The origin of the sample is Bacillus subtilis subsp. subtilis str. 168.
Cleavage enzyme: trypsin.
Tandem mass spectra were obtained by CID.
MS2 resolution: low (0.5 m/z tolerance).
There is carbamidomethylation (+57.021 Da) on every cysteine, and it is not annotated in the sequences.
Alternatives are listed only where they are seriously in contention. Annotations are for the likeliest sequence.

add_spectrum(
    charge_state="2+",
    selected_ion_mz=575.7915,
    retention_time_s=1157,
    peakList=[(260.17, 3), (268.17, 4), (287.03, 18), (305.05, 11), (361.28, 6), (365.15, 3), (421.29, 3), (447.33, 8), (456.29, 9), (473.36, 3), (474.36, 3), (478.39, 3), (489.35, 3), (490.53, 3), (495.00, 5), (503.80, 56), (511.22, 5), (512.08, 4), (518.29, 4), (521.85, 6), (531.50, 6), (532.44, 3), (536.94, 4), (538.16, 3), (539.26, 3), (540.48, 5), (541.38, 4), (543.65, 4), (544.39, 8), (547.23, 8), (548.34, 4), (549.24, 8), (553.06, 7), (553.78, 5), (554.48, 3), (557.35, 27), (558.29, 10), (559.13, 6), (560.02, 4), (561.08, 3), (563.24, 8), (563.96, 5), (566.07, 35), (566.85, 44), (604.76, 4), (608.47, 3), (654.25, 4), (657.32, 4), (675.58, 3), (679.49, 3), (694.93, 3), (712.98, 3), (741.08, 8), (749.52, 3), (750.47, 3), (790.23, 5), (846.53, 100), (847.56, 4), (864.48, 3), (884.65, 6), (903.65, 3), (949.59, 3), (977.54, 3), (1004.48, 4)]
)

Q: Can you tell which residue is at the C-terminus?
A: Lysine (K)

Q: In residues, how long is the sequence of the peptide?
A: The peptide has 11 residues.

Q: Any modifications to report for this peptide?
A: No reportable modification.

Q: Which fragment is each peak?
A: y(2) = 260.17, y(3) = 361.28, y(4) = 474.36, y(7) = 749.52, y(8) = 846.53, y(9)²⁺ = 503.80, b(3) = 305.05, b(8) = 790.23, b(10) = 1004.48, y(4)-H2O = 456.29, y(5)-H2O = 557.35, b(3)-H2O = 287.03, p-H2O²⁺ = 566.85, y(8) 13C = 847.56

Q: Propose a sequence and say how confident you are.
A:
1) GSCPSSTITLK (secure)

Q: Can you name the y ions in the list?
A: y2, y3, y4, y7, y8 and y9.

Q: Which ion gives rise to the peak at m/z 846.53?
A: That's y(8) at m/z 846.53, in other words the last 8 residues (PSSTITLK), charge 1+.

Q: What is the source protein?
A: Putative nitrogen fixation protein YutI (yutI, O32119), residues 80 to 90; it is shared, with other genes numbering 1.

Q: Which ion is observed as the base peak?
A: Identity of m/z 846.53: y(8) - the last 8 residues (PSSTITLK), charge 1+.